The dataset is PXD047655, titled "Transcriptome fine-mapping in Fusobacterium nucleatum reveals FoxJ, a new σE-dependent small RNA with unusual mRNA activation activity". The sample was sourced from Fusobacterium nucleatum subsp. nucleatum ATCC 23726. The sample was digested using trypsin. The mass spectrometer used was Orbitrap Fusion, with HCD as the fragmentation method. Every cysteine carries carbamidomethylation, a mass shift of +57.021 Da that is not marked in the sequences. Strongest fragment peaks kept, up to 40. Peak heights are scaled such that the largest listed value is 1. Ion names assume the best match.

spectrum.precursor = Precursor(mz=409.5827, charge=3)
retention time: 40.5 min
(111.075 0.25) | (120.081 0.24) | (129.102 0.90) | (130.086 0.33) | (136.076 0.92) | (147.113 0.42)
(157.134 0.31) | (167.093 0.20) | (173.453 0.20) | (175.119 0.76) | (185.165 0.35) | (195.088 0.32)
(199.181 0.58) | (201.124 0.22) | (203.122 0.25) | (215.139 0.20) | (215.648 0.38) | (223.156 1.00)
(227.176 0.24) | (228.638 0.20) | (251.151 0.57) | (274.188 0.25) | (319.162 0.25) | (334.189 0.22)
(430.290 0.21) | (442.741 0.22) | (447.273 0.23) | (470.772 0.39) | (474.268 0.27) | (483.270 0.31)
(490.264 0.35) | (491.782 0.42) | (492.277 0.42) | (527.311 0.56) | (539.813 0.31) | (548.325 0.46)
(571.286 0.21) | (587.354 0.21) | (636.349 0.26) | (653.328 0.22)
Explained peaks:
175.119 → y1 +R
274.188 → y2 +V
430.290 → y3 +R
215.648 → y3²⁺
227.176 → b2 +IL
442.741 → y7-NH3²⁺
491.782 → y8-H2O²⁺
492.277 → y8-NH3²⁺
548.325 → y9-H2O²⁺
199.181 → a2
Best match: ILVAERN(deam)RVR
Match confidence: 0.25
Runners-up: other 0.75